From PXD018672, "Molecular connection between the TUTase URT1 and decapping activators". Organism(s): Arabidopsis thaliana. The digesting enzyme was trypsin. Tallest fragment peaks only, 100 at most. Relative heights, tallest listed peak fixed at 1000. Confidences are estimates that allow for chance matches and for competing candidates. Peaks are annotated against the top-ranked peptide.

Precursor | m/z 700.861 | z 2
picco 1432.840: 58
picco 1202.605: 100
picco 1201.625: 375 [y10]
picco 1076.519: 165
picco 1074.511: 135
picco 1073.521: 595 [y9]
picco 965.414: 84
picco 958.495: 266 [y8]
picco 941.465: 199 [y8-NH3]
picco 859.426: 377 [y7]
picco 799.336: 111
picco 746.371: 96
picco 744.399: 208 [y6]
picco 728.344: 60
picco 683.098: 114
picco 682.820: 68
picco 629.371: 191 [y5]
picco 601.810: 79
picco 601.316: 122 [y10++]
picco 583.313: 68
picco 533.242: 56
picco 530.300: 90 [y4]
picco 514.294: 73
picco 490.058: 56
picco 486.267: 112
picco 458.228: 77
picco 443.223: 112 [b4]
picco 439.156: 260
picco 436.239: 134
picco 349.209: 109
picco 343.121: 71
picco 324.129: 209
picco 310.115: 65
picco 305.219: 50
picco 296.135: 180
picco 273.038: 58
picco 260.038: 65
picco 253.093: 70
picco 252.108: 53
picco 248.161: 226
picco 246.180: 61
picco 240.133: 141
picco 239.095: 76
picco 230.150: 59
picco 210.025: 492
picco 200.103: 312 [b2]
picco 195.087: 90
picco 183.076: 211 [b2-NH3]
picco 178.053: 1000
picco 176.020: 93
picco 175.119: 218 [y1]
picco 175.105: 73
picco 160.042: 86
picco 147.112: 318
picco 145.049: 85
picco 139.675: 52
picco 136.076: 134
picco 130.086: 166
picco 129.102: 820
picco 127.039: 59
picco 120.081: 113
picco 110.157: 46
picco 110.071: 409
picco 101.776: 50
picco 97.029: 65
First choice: AQKDVDDVNLQR, 0.99
PTMs: none | Chemical formula: C57H97N19O22 | Theoretical neutral mass: 1399.7056 Da | Explained intensity: 30% | Bond coverage: 8 of 11 | Measured neutral mass: 1399.707 Da | Order taken from the database: A1-Q2, N9-Q11